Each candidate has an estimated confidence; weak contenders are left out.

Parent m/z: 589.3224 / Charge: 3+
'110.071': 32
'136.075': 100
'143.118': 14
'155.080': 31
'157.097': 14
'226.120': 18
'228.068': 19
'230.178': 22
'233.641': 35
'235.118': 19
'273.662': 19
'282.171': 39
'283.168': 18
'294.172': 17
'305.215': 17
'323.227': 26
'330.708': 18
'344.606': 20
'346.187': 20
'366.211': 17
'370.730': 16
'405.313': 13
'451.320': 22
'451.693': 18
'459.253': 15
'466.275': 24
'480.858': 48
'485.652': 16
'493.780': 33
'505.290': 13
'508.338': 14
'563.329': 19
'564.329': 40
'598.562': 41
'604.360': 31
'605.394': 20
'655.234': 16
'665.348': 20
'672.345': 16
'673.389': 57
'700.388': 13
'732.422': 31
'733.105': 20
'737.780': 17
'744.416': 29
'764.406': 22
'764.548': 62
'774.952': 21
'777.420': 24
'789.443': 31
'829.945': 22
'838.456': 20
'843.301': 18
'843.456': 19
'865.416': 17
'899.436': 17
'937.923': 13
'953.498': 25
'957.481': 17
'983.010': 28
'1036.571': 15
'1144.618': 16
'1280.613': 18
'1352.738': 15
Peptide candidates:
- (tmtpro)-EAPAAYAGPAPPPPR (0.90)
Modified residues: a TMTpro tag on the N-terminus | Intensity explained: 24% | Bonds covered: 6 of 14 | Protein match: Protein phosphatase 1 regulatory subunit 3E (PPP1R3E, Q9H7J1) | Residues whose order the peaks leave open: E1-A2, P3-A4, Y6-G8, P9-A10, P12-R15
Annotated peaks: 466.275 y4, 233.641 y4^2+, 563.329 y5, 282.171 y5^2+, 366.211 y7^2+, 505.290 b2, 673.389 b4, 744.416 b5, 226.120 int AGP, 136.075 Y immonium, 305.215 cleaved tag

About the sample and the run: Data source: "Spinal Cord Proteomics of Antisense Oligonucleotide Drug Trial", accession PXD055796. Material from Homo sapiens was analysed. The sample: run type: fraction series; material: spinal cord tissue; extract: high-pH reversed-phase peptide fraction; fraction: 60. The proteins underwent trypsin digestion. Instrument = Orbitrap Astral; fragmentation = HCD.